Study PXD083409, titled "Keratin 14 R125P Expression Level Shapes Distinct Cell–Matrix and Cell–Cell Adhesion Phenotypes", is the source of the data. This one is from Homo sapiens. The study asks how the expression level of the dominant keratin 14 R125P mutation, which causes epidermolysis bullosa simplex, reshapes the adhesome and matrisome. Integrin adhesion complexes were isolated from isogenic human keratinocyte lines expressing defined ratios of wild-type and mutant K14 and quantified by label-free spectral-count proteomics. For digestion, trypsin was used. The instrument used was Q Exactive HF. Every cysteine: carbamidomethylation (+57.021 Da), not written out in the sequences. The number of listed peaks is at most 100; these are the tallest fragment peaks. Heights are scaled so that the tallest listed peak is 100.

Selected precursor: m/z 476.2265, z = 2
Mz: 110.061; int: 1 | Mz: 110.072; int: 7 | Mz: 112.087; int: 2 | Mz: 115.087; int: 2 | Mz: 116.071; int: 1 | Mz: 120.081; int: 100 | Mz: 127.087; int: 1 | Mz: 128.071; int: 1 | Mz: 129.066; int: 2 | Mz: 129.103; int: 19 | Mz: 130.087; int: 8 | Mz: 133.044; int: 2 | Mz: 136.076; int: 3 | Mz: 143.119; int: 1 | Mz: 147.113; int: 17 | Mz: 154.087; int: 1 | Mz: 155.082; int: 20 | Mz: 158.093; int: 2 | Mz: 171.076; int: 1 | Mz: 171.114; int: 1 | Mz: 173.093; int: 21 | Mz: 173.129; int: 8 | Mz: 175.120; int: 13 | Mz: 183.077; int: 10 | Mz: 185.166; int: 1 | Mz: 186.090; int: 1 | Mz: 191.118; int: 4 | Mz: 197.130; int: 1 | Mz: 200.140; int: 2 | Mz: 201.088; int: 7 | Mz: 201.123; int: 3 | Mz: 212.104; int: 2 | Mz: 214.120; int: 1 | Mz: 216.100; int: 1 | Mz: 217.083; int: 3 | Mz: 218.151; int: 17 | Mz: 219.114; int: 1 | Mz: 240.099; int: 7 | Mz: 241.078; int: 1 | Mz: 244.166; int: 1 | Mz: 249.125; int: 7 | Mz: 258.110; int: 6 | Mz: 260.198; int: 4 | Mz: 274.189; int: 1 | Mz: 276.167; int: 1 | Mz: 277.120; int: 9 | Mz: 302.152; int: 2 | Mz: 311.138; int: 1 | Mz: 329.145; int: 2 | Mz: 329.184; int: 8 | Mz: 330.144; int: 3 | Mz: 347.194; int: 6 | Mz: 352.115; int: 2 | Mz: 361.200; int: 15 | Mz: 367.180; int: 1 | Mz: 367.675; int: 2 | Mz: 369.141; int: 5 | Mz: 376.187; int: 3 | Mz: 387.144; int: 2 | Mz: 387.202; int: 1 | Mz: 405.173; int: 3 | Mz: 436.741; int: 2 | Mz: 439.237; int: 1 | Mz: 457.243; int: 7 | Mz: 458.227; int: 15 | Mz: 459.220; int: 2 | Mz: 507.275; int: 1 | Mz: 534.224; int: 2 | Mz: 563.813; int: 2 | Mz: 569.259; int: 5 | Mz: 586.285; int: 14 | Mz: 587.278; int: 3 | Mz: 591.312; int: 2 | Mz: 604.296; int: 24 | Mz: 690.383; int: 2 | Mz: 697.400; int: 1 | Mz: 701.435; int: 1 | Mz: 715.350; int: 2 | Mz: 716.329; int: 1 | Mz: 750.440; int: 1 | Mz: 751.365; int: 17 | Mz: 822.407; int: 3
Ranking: {"EAFEQEAK": "65%", "AEFQEEAK": "30%"}
Precursor neutral mass: 950.438 Da
Fragment assignments under the best match: F immonium = 120.081, y1-H2O = 129.103, y1-NH3 = 130.087, y1 = 147.113, a2 = 173.093, b2-H2O = 183.077, int. AF-CO = 191.118, y2-H2O = 200.140, b2 = 201.088, y2-NH3 = 201.123, y2 = 218.151, int. AF = 219.114, int. EQ-H2O = 240.099, int. FE-CO = 249.125, int. EQ = 258.110, int. FE = 277.120, int. QEA-H2O = 311.138, int. QEA = 329.145, y3-H2O = 329.184, b3-H2O = 330.144, y3 = 347.194, y6-H2O(2+) = 367.180, y6-NH3(2+) = 367.675, y6(2+) = 376.187, y4-H2O = 457.243, y4-NH3 = 458.227, int. FEQE = 534.224, y5-H2O = 586.285, y5 = 604.296, y6 = 751.365, y7 = 822.407